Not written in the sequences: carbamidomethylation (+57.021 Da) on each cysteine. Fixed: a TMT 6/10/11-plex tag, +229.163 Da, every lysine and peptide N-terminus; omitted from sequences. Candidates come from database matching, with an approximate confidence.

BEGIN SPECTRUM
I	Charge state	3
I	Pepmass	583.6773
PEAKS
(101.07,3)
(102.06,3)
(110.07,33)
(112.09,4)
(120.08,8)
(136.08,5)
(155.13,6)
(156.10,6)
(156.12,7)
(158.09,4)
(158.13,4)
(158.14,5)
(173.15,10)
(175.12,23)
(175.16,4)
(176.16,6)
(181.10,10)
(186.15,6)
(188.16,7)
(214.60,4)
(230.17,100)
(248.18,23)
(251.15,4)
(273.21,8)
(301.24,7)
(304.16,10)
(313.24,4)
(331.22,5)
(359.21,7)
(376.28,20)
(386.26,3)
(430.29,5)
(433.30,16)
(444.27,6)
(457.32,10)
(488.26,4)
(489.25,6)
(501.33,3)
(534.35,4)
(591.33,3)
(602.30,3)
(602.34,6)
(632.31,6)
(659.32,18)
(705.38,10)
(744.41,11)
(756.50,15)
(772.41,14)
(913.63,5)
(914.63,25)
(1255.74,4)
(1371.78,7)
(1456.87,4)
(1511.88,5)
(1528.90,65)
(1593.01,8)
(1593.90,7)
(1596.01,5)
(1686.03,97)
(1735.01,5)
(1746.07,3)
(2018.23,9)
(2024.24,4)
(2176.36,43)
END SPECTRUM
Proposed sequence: EENGIPM[+15.9949]KK
Est. probability: 90%
Alternatives: none close
Mods: oxidation on M7
Monoisotopic mass: 1748.0111 Da
Cleavages seen: 6 of 8
Measured neutral mass: 1748.010 Da
Order not fixed by the main ion series: P6-K8
Marked peaks:
y1 +K 376.28
b1 +E 359.21
b2 +E 488.26
b3 +N 602.30
b4 +G 659.32
b5 +I 772.41
y4-CH4SO 913.63
a1 331.22
a5 744.41
E immonium 102.06
cleaved tag 230.17

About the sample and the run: The sample was prepared from Homo sapiens. The protein sample was treated with trypsin for digestion. Acquisition instrument: Q Exactive HF-X. Fragments with a clear isotope pattern were recalculated as singly charged ions.